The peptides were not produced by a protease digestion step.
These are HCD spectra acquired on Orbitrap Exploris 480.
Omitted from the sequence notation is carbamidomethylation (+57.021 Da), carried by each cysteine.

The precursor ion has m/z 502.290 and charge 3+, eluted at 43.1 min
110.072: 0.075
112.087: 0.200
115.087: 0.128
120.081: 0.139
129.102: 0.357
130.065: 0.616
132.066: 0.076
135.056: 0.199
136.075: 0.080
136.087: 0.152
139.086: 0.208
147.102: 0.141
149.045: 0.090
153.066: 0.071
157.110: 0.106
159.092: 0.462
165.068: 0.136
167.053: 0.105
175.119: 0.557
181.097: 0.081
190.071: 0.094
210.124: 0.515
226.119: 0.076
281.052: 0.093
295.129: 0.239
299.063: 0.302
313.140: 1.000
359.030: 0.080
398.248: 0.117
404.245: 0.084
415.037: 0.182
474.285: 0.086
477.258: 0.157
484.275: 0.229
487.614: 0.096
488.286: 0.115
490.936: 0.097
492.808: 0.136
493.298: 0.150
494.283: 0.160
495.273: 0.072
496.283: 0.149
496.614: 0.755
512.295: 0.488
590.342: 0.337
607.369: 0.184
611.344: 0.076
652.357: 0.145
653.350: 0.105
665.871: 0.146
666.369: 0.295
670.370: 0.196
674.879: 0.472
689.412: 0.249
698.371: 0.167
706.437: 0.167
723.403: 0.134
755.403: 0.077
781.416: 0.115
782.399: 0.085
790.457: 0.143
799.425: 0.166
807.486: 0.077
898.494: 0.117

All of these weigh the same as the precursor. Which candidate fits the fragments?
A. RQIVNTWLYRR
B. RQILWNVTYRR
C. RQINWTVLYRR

C - RQINWTVLYRR. Matched b and y fragment ions: 7 for A, 5 for B and 13 for C.

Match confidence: high
Fragment assignments:
m/z 175.119: y1+
m/z 494.283: y3+
m/z 607.369: y4+
m/z 706.437: y5+
m/z 807.486: y6+
m/z 404.245: y6++
m/z 674.879: y10++
m/z 398.248: b3+
m/z 512.295: b4+
m/z 698.371: b5+
m/z 799.425: b6+
m/z 898.494: b7+
m/z 665.871: b10++
m/z 157.110: y1-H2O+
m/z 477.258: y3-NH3+
m/z 590.342: y4-NH3+
m/z 689.412: y5-NH3+
m/z 790.457: y6-NH3+
m/z 488.286: y7-H2O++
m/z 666.369: y10-NH3++
m/z 495.273: b4-NH3+
m/z 781.416: b6-H2O+
m/z 782.399: b6-NH3+
m/z 496.283: p-H2O+++
m/z 496.614: p-NH3+++
m/z 112.087: immonium R-NH3
m/z 136.075: immonium Y
m/z 159.092: immonium W